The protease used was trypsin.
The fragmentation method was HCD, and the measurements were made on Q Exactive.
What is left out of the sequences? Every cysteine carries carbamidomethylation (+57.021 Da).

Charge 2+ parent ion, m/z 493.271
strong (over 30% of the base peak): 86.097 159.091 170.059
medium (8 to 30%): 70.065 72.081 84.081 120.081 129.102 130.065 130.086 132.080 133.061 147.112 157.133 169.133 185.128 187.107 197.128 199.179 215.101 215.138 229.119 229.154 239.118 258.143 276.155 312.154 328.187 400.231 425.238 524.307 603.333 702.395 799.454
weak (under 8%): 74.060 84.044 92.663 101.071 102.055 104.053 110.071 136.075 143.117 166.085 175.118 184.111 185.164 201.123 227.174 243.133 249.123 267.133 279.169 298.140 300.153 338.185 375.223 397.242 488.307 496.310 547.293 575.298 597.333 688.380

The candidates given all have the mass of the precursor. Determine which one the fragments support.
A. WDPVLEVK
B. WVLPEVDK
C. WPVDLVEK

Best fit: C
Matches among the b and y ions: 5 for A, 3 for B and 8 for C.

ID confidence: secure
Peak labels:
imm(P)	70.065
imm(V)	72.081
imm(E-H2O)	84.044
imm(K-NH3)	84.081
imm(L/I)	86.097
imm(E)	102.055
y1-H2O	129.102
y1-NH3	130.086
y1	147.112
imm(W)	159.091
y2-H2O	258.143
y2	276.155
int(PVD)	312.154
int(VDL)	328.187
y3	375.223
y7(2+)	400.231
int(PVDL)	425.238
y4	488.307
int(PVDLV)	524.307
y5	603.333
y6	702.395
y7	799.454